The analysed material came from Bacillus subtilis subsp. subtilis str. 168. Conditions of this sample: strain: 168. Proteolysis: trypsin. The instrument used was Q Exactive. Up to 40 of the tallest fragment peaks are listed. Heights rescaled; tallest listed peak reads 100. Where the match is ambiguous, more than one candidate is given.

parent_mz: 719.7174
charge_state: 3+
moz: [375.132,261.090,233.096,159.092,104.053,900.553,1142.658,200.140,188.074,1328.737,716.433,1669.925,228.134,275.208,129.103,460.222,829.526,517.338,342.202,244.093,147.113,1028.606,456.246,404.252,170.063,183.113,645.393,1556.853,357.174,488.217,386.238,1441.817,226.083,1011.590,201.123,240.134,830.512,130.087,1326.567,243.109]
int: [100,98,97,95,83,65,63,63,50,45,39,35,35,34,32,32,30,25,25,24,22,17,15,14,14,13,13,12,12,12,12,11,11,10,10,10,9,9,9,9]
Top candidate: MENILDLWNQALAQIEKK
Certainty: 99%
Modified residues: none; Mass error: +0.2 ppm; Protein: Chromosomal replication initiator protein DnaA (dnaA, P05648); Taxon: Bacillus subtilis; Measured neutral mass: 2156.130 Da
Annotated peaks: imm(M) at 104.05; y1-18 at 129.10; y1-17 at 130.09; y1 at 147.11; imm(W) at 159.09; internal-NI-28 at 200.14; internal-EN-18 at 226.08; internal-NI at 228.13; a2 at 233.10; internal-NQ at 243.11; internal-EN at 244.09; b2 at 261.09; y2 at 275.21; internal-ILD at 342.20; internal-ENI at 357.17; b3 at 375.13; y3-18 at 386.24; y3 at 404.25; internal-NILD at 456.25; a4 at 460.22; b4 at 488.22; y4 at 517.34; y5 at 645.39; y6 at 716.43; y7 at 829.53; y8 at 900.55; y9-17 at 1011.59; y9 at 1028.61; y10 at 1142.66; y11 at 1328.74; y12 at 1441.82; y13 at 1556.85; y14 at 1669.93